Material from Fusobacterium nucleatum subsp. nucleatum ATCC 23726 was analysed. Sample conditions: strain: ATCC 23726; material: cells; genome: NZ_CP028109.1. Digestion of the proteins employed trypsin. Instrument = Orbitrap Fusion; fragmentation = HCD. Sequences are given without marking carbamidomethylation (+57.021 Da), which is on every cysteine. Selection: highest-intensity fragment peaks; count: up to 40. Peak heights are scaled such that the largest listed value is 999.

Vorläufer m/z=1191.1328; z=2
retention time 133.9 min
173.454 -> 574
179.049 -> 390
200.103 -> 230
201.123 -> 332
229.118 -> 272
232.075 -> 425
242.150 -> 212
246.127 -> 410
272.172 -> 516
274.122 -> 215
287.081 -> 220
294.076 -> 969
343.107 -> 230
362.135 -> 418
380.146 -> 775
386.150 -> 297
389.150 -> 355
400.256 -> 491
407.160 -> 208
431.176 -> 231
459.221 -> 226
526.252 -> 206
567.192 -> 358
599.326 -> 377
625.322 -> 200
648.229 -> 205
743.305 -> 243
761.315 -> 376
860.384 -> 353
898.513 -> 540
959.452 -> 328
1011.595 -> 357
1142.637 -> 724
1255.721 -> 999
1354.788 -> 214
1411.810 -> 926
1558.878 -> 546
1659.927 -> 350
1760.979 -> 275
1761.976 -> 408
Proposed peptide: YTDLQTTFGVIMLSLVNNVPR (0.99)
Mods: none | Elemental formula: C107H173N27O32S | Precursor error: +2.1 ppm | Share of listed intensity explained: 52% | Cleavages seen: 12 of 20 | Observed mass: 2380.251 Da | Order not fixed by the main ion series: Y1-D3, L4-Q5, S14-V16, N17-V19, P20-R21
Fragment ions: 1255.721 (y11), 1411.810 (y13), 380.146 (b3), 1142.637 (y10), 1558.878 (y14), 898.513 (y8), 272.172 (y2), 362.135 (b3-H2O), 1761.976 (y16 M+1), 599.326 (y5), 1011.595 (y9), 1659.927 (y15), 201.123 (internal LS), 1760.979 (y16), 229.118 (internal DL), 1354.788 (y12), 242.150 (internal LQ)
Apparently also in the isolation window: GCSVEDIVVLTAITSAQACIDC [z=2] - 179.049 (y1), 294.076 (y2), 407.160 (y3), 567.192 (y4), 648.229 (b6), 761.315 (b7), 860.384 (b8), 959.452 (b9)